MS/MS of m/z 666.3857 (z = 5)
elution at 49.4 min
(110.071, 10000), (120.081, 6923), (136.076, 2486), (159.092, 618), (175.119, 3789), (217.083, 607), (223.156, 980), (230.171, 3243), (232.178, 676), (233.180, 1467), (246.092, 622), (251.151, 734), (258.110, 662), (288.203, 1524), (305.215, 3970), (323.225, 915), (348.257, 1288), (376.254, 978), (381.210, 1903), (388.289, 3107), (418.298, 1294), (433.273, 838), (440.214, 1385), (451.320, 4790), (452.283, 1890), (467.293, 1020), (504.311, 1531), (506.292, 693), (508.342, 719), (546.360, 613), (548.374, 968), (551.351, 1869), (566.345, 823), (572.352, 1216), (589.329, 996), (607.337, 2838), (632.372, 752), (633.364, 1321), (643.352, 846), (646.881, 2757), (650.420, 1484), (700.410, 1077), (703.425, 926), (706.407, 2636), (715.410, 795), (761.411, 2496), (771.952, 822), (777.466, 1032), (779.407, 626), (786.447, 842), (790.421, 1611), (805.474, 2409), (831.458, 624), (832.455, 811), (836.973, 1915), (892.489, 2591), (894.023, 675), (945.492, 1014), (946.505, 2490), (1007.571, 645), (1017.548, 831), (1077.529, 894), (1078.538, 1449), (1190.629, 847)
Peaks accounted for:
- 110.071: immonium H
- 120.081: immonium F
- 136.076: immonium Y
- 305.215: tag ion
- 451.320: y1
- 452.283: b1
- 551.351: b2
- 646.881: y5++
- 650.420: b3
- 703.425: y6++
- 771.952: y7++
- 786.447: b9++
- 836.973: b10++
Call: (tmtpro)-FVVTGSK(tmtpro)DETIHIYDMK(tmtpro)K(tmtpro), probability 99%
Mass error: -4.0 ppm; Matched intensity: 38%; Bonds covered: 9 of 17; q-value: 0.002; Taxon: Homo sapiens; Precursor neutral mass: 3326.892 Da; Residues the ladder does not order: T4-E9, Y14-K17

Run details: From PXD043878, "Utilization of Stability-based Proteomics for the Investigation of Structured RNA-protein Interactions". Species of origin: Homo sapiens. The sample: strain: LNCaP; material: nuclear lysate. Proteolytic enzyme: trypsin. The instrument in this experiment was Orbitrap Exploris 480; ions were fragmented by HCD.